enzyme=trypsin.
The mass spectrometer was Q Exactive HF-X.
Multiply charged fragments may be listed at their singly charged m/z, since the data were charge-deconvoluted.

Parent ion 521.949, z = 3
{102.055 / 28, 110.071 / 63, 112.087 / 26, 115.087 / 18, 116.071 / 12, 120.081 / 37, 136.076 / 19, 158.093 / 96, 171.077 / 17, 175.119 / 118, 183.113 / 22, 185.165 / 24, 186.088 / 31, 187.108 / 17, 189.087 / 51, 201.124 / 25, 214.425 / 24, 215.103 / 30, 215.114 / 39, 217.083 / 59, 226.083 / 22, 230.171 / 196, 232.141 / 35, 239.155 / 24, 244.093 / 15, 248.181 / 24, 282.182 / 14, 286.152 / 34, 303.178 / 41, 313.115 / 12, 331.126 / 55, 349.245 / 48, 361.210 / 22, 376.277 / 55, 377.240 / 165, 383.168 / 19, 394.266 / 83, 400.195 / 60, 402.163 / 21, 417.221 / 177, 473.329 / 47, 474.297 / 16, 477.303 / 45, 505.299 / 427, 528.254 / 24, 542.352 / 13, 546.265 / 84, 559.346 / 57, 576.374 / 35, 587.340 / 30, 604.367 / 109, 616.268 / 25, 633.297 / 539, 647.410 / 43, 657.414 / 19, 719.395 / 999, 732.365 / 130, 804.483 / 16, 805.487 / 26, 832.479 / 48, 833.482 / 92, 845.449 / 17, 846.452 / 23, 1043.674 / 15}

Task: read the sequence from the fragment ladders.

Charge 3+ and m/z 521.949 put the neutral mass of the precursor at 1562.825 Da.

With water plus a proton (19.018) as the starting point, the y ladder from the C-terminus reads:
y1 175.119: +156.101 = R
y2 232.141: +57.022 = G
y3 303.178: +71.037 = A
y4 417.221: +114.043 = N
y5 546.265: +129.044 = E
y6 633.297: +87.032 = S
y7 732.365: +99.068 = V
y8 845.449: +113.084 = L/I
Last y ion to whole peptide (MH+): 718.38 = a stretch that the mass alone does not identify

Here is the b series, read from the N-terminus and starting from a proton (1.007):
b1 377.240: +376.233 = F with the terminal +229.16
b2 505.299: +128.059 = Q
b3 604.367: +99.068 = V
b4 719.395: +115.028 = D
b5 832.479: +113.084 = L/I

The matching sequence is [TMT6plex]-FQVDLVSENAGR, which has a calculated mass of 1562.826 Da. The masses do not tell L from I, so that choice is not read from the ladders.

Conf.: firm
Fragment annotation:
102.06	imm E
112.09	imm R-NH3
120.08	imm F
158.09	y1-NH3
175.12	y1
186.09	int. NA
187.11	int. VS
189.09	int. SE-CO
215.10	int. VD
215.11	y2-NH3
217.08	int. SE
226.08	int. EN-H2O
230.17	cleaved tag
232.14	y2
244.09	int. EN
286.15	y3-NH3
303.18	y3
313.12	int. SEN-H2O
331.13	int. SEN
349.25	a1
377.24	b1
400.20	y4-NH3
402.16	int. SENA
417.22	y4
477.30	a2
505.30	b2
528.25	y5-H2O
546.27	y5
576.37	a3
587.34	b3-NH3
604.37	b3
616.27	y6-NH3
633.30	y6
719.40	b4
732.37	y7
804.48	a5
832.48	b5
845.45	y8